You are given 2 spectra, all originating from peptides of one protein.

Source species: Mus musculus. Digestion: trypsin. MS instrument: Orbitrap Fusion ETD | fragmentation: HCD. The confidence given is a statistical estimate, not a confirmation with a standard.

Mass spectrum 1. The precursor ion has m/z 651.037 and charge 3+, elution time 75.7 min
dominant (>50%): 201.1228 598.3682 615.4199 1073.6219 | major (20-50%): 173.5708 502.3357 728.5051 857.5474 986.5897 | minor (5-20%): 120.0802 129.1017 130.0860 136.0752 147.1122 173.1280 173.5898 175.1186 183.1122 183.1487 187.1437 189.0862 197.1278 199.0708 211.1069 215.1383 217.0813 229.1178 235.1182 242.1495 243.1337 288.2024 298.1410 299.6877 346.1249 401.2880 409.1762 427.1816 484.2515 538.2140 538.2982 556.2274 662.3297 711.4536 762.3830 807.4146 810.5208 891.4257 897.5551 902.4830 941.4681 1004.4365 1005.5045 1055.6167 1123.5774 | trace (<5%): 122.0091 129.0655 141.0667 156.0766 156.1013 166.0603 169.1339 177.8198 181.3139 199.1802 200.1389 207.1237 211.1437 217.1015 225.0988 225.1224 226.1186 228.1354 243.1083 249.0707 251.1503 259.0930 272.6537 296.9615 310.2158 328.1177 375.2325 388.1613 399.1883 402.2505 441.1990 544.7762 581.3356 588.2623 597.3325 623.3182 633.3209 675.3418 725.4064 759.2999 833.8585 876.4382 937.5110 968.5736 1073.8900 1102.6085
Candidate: LQNQLQTDLSVIPVINR - 0.98
Labelled peaks:
598.3682	y5
711.4536	y6
175.1186	y1
897.5551	y8
242.1495	b2
299.6877	y5²⁺
941.4681	b8
1123.5774	b10-H2O
810.5208	y7
484.2515	b4
597.3325	b5
725.4064	b6
581.3356	y5-NH3
225.1224	b2-NH3
402.2505	y3
Likely interfering peptide: EVSEEILTILR, 2+, precursor 651.37. Ions: b2 229.1178, y2 288.2024, y3 401.2880, y4 502.3357, y5 615.4199, y6 728.5051, y7 857.5474, y8 986.5897, y9 1073.6219

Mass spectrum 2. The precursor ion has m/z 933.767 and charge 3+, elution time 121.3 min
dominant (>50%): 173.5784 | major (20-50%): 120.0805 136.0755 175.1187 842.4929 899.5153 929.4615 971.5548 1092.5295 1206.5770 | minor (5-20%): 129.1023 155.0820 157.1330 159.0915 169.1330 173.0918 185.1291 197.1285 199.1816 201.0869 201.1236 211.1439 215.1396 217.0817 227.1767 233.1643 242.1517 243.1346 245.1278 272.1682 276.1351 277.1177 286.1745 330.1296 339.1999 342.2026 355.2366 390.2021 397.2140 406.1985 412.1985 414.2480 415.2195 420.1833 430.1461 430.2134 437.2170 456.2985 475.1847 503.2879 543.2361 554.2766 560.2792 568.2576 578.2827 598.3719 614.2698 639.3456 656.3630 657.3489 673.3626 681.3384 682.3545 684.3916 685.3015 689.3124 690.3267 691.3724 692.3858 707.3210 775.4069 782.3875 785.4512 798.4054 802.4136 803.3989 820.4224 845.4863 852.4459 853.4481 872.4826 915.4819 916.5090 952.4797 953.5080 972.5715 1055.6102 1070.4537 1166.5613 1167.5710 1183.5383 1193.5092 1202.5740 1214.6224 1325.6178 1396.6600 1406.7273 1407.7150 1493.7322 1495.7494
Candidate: EAEYM[+15.9949]PWQAALSSLNYFTLMFDR - 0.99
Labelled peaks:
120.0805	imm. F
136.0755	imm. Y
1206.5770	y9
1092.5295	y8
929.4615	y7
175.1187	y1
782.3875	y6
412.1985	int PWQ
437.2170	y3
1493.7322	y12
173.0918	a2
201.0869	b2
159.0915	imm. W
475.1847	b4-H2O
1193.5092	b10
568.2576	y4
681.3384	y5
330.1296	b3
554.2766	int PWQAA
420.1833	y3-NH3

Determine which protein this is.
Aminopeptidase N (Anpep, P97449).

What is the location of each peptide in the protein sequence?
LQNQLQTDLSVIPVINR (641-657), EAEYMPWQAALSSLNYFTLMFDR (688-710).

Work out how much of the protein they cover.
Coverage: 40 of 966 residues, 4%.